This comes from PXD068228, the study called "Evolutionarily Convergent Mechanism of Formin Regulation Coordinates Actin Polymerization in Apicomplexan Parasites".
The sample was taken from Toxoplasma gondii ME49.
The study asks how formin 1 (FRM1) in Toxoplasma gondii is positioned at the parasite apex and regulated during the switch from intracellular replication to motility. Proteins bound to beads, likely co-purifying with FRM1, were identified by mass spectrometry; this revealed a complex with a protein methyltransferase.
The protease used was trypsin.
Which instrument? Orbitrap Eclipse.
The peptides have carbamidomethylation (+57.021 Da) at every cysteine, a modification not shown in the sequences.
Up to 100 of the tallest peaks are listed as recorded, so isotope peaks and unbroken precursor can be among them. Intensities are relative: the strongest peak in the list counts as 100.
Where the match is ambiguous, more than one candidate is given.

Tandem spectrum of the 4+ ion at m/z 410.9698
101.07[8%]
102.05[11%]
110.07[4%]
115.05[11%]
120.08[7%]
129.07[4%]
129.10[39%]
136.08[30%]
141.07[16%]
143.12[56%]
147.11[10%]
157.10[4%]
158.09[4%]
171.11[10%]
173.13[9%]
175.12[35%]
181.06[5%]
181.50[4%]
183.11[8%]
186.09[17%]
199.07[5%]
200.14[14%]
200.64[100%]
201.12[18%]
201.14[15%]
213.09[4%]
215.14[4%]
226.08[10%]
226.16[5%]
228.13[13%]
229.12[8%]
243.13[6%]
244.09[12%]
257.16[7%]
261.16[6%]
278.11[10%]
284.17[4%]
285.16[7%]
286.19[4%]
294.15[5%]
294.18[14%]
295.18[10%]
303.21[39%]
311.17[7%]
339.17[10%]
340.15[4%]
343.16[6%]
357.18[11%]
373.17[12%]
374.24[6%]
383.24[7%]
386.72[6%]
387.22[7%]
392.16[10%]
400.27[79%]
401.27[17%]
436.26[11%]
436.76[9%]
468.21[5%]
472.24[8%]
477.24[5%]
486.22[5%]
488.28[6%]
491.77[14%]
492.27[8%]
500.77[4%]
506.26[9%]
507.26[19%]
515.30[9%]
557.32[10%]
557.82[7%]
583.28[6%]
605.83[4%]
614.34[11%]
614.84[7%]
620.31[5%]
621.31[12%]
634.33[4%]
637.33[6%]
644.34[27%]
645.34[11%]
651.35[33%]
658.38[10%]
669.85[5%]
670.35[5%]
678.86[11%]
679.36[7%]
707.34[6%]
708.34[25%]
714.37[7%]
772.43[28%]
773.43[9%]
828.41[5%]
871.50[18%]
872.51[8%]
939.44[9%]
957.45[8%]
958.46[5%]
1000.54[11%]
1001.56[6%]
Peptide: GGAVENLEVKEDPKR
Match confidence: confident, 99%
PTMs: none | Calculated monoisotopic mass: 1639.8529 Da | Error: -1.7 ppm | Intensity explained: 67% | Cleavages seen: 13 of 14 | Protein's organism: Toxoplasma gondii | Measured neutral mass: 1639.850 Da
Annotated peaks: 101.07 (GA-CO internal) | 102.05 (E immonium) | 115.05 (b2) | 129.07 (GA internal) | 143.12 (AV-CO internal) | 158.09 (a3) | 171.11 (AV internal) | 175.12 (y1) | 186.09 (b3) | 200.14 (NL-CO internal) | 200.64 (y3(2+)) | 201.12 (VE-CO internal) | 201.14 (y3(2+) iso1) | 213.09 (DP internal) | 215.14 (LE-CO internal) | 226.08 (EN-H2O internal) | 226.16 (PK internal) | 228.13 (NL internal) | 229.12 (VE internal) | 243.13 (LE internal) | 244.09 (EN internal) | 257.16 (a4) | 285.16 (b4) | 286.19 (y2-NH3) | 303.21 (y2) | 339.17 (ENL-H2O internal) | 343.16 (VEN internal) | 357.18 (ENL internal) | 373.17 (KED internal) | 383.24 (y3-NH3) | 386.72 (y6(2+)) | 400.27 (y3) | 401.27 (y3 iso1) | 436.26 (y7(2+)) | 436.76 (y7(2+) iso1) | 472.24 (VKED internal) | 486.22 (ENLE internal) | 491.77 (y8-H2O(2+)) | 492.27 (y8-H2O(2+) iso1) | 500.77 (y8(2+)) | 515.30 (y4) | 557.32 (y9(2+)) | 605.83 (y10-NH3(2+)) | 614.34 (y10(2+)) | 614.84 (y10(2+) iso1) | 621.31 (b12(2+)) | 644.34 (y5) | 645.34 (y5 iso1) | 669.85 (y11-H2O(2+)) | 670.35 (y11-NH3(2+)) | 678.86 (y11(2+)) | 679.36 (y11(2+) iso1) | 772.43 (y6) | 773.43 (y6 iso1) | 871.50 (y7) | 872.51 (y7 iso1) | 1000.54 (y8)